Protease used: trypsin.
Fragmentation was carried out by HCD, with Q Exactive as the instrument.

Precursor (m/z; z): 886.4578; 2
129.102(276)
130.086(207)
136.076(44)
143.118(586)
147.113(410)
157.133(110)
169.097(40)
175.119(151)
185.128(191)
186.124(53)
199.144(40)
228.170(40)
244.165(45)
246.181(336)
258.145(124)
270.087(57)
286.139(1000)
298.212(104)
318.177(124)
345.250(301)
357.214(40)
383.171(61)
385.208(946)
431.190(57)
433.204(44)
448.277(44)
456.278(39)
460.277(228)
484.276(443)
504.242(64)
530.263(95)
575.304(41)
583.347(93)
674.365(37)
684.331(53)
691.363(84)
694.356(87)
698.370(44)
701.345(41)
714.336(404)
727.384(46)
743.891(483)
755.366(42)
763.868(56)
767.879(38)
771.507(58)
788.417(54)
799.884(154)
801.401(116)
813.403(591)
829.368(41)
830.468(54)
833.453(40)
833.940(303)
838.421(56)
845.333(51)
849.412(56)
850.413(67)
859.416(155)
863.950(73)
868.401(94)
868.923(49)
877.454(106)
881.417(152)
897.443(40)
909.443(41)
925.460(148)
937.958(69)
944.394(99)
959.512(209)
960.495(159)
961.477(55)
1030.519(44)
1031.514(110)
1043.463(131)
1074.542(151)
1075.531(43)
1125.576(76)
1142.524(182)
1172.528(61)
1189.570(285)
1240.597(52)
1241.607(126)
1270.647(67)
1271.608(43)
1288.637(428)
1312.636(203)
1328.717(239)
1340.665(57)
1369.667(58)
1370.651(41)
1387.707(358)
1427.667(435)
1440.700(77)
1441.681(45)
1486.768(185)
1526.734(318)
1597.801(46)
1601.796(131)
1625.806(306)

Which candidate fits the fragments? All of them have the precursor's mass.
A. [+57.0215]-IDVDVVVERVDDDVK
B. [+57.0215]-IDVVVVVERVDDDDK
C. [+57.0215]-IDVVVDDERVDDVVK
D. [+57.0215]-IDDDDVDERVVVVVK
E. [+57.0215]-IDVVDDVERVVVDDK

[+57.0215]-IDVVVDDERVDDVVK, option C.

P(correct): 90%
Identified fragments:
- y(1), 147.113
- y(2), 246.181
- y(3), 345.250
- y(4), 460.277
- y(5), 575.304
- y(6), 674.365
- y(7), 830.468
- y(8), 959.512
- y(9), 1074.542
- y(10), 1189.570
- y(11), 1288.637
- y(12), 1387.707
- y(12)(2+), 694.356
- y(13), 1486.768
- y(13)(2+), 743.891
- y(14), 1601.796
- y(14)(2+), 801.401
- b(2), 286.139
- b(3), 385.208
- b(4), 484.276
- b(5), 583.347
- b(6), 698.370
- b(7), 813.403
- b(11), 1312.636
- b(12), 1427.667
- b(12)(2+), 714.336
- b(13), 1526.734
- b(13)(2+), 763.868
- b(14), 1625.806
- y(1)-18, 129.102
- y(1)-17, 130.086
- y(2)-18, 228.170
- y(11)-17, 1271.608
- a(1), 143.118
- a(2), 258.145
- a(3), 357.214
- a(14), 1597.801
- p-18(2+), 877.454
- internal VV, 199.144
- internal VVV, 298.212